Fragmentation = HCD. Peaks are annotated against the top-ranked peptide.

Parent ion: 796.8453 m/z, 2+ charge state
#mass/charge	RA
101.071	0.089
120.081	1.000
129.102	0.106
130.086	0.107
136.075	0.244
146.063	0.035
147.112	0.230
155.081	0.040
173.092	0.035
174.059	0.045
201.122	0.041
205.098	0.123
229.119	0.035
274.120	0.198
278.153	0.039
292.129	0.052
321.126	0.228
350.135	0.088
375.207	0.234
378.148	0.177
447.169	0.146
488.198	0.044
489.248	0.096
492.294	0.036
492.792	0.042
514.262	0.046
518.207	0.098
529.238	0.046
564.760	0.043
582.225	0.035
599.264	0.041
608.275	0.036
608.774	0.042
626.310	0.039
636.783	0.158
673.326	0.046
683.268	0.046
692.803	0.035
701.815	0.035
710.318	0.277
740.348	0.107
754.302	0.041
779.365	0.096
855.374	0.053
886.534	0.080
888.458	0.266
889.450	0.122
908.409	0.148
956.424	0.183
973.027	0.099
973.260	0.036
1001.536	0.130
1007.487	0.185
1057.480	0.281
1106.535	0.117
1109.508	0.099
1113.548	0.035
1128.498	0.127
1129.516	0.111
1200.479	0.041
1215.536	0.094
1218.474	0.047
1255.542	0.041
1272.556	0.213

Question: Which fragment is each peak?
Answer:
147.112 → y1 +K
278.153 → y2 +M
375.207 → y3 +P
489.248 → y4 +N
626.310 → y5 +H
740.348 → y6 +N
855.374 → y7 +D
956.424 → y8 +T
1057.480 → y9 +T
529.238 → y9^2
1128.498 → y10 +A
564.760 → y10^2
1215.536 → y11 +S
608.275 → y11^2
1272.556 → y12 +G
636.783 → y12^2
710.318 → y13^2 +F
174.059 → b1 +[Acetyl]-M
321.126 → b2 +F
378.148 → b3 +G
1218.474 → b11
129.102 → y1-H2O
130.086 → y1-NH3
599.264 → y11-H2O^2
1255.542 → y12-NH3
701.815 → y13-NH3^2
447.169 → b4-H2O
518.207 → b5-H2O
1200.479 → b11-H2O
146.063 → a1
155.081 → AT-H2O internal
173.092 → AT internal
205.098 → FG internal
274.120 → FGS-H2O internal
292.129 → FGS internal
120.081 → Imm-F
608.774 → y11^2 iso1

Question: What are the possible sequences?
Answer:
- [Acetyl]-MFGSATTDNHNPMK, 99%

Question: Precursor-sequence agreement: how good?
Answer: Computed m/z 796.8452, giving +0.1 ppm error.

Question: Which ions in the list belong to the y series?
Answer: y1, y2, y3, y4, y5, y6, y7, y8, y9, y10, y11, y12 and y13.